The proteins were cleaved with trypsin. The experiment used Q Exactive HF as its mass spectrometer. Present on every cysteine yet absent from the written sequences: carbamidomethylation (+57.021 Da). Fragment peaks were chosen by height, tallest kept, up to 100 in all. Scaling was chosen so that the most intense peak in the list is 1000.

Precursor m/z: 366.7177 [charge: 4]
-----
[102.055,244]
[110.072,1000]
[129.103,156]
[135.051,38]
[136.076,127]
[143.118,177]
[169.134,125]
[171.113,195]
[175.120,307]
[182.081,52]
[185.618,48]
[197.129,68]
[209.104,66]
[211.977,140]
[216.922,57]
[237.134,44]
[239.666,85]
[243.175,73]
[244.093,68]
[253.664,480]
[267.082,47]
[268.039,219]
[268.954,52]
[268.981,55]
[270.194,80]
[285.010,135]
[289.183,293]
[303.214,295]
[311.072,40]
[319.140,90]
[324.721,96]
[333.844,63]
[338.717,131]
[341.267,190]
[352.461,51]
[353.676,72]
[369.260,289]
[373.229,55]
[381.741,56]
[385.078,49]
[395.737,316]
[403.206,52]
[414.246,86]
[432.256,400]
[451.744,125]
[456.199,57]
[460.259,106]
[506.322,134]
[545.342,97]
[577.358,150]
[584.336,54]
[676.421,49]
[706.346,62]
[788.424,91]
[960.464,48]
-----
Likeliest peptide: RLVHAVNEIEKR
Estimated probability: 0.99
Competing matches: nothing close
Mods: none | Calculated monoisotopic mass: 1462.8368 Da | Order not shown by the fragments: R1-L2
Assigned peaks:
* 102.055 = E immonium
* 110.072 = H immonium
* 143.118 = internal-AV-CO
* 171.113 = internal-AV
* 175.120 = y1
* 209.104 = internal-HA
* 237.134 = internal-VH
* 244.093 = internal-NE
* 253.664 = b4²⁺
* 270.194 = b2
* 289.183 = b5²⁺
* 303.214 = y2
* 338.717 = b6²⁺
* 341.267 = a3
* 369.260 = b3
* 395.737 = b7²⁺
* 414.246 = y3-H2O
* 432.256 = y3
* 451.744 = b8-NH3²⁺
* 460.259 = b8²⁺
* 506.322 = b4
* 545.342 = y4
* 577.358 = b5
* 676.421 = b6
* 788.424 = y6